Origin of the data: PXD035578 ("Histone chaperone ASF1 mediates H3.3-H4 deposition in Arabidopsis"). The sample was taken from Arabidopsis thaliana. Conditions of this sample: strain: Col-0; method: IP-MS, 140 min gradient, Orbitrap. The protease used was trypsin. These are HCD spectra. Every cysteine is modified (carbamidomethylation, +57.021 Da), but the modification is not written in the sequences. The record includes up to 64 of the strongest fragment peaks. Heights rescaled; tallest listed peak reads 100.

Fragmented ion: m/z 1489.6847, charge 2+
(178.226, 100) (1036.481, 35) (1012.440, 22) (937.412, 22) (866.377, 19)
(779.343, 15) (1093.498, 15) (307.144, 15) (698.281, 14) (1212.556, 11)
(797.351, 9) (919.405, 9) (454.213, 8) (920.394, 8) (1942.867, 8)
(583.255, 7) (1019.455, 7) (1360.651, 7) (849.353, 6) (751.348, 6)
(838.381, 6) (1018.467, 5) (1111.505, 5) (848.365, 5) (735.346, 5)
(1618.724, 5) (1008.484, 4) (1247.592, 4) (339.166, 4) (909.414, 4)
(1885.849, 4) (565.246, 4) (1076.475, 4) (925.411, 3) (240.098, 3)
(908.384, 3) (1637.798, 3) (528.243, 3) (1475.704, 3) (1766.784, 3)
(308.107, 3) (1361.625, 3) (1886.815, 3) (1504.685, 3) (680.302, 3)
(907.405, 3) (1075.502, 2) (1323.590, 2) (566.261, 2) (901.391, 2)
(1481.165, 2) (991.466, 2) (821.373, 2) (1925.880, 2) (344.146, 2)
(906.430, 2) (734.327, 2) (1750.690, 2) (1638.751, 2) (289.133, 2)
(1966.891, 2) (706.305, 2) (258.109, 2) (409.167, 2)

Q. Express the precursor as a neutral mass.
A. 2977.355 Da, from (m/z − 1.00728) × 2.

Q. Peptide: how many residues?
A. Residue count: 28.

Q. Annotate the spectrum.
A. 307.144 -> y2 | 454.213 -> y3 | 583.255 -> y4 | 698.281 -> y5 | 797.351 -> y6 | 925.411 -> y7 | 1012.440 -> y8 | 1111.505 -> y9 | 1212.556 -> y10 | 1504.685 -> y12 | 1618.724 -> y13 | 1885.849 -> y16 | 1942.867 -> y17 | 258.109 -> b3 | 528.243 -> b6 | 779.343 -> b8 | 866.377 -> b9 | 937.412 -> b10 | 1036.481 -> b11 | 1093.498 -> b12 | 1247.592 -> b14 | 1360.651 -> b15 | 1766.784 -> b18 | 289.133 -> y2-H2O | 565.246 -> y4-H2O | 907.405 -> y7-H2O | 908.384 -> y7-NH3 | 1323.590 -> y11-H2O | 1925.880 -> y17-NH3 | 240.098 -> b3-H2O | 339.166 -> b4-H2O | 848.365 -> b9-H2O | 849.353 -> b9-NH3 | 919.405 -> b10-H2O | 920.394 -> b10-NH3 | 1018.467 -> b11-H2O | 1019.455 -> b11-NH3 | 1075.502 -> b12-H2O | 1076.475 -> b12-NH3 | 751.348 -> a8 | 838.381 -> a9 | 909.414 -> a10 | 1008.484 -> a11 | 1481.165 -> p-NH3(2+) | 308.107 -> internal-FC | 344.146 -> internal-VDE

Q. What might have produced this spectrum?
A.
  (ac)-AGSVNGNHSAVGPGINYETVSQVDEFCK (prob. 0.99)